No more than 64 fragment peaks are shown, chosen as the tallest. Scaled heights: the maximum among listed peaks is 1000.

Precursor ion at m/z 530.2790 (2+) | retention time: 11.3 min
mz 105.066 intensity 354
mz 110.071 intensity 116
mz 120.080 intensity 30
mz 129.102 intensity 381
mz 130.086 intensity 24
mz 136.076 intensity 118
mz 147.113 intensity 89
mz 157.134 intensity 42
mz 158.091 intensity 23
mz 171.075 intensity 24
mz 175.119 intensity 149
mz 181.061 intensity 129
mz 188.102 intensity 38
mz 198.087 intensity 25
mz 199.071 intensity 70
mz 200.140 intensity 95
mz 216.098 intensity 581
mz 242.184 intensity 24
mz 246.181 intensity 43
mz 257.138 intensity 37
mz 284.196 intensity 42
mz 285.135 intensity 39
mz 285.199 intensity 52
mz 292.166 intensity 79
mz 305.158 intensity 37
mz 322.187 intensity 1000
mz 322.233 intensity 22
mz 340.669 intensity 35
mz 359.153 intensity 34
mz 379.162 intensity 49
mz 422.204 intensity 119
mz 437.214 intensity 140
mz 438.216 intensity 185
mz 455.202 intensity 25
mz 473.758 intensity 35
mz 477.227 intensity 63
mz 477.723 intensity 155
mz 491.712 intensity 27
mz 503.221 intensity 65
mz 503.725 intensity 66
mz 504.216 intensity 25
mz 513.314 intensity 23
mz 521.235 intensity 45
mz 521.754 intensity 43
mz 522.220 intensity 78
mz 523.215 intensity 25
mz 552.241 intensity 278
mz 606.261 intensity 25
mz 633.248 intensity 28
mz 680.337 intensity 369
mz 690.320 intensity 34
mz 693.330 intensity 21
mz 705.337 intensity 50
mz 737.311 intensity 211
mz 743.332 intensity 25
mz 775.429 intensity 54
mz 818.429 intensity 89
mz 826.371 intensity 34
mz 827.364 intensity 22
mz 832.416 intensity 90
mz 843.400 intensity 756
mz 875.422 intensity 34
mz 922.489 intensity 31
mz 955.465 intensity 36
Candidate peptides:
1. AIHAEVYEK, 0.75
Neutral mass: 1058.543 Da
Fragment matches: 147.113 is y_1; 875.422 is y_7; 438.216 is y_7²⁺; 322.187 is b_3; 129.102 is y_1-H2O; 130.086 is y_1-NH3; 157.134 is a_2; 521.754 is precursor-NH3²⁺; 110.071 is Imm-H; 136.076 is Imm-Y
Likely interfering peptide: SQYKDDFR, charge 2, m/z 529.75; its peaks: 175.119 is y_1; 216.098 is b_2; 379.162 is b_3; 437.214 is y_3; 552.241 is y_4; 680.337 is y_5; 737.311 is b_6; 843.400 is y_6

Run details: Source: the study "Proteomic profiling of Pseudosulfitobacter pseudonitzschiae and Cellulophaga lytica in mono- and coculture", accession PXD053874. Organisms in this study: Cellulophaga lytica and Pseudosulfitobacter pseudonitzschiae. Recorded for this sample: material: cells from agar colonies; medium: RMAR agar (1.2% agar). Digestion enzyme: trypsin. Tandem mass spectra were obtained on Orbitrap Exploris 480 by means of HCD fragmentation.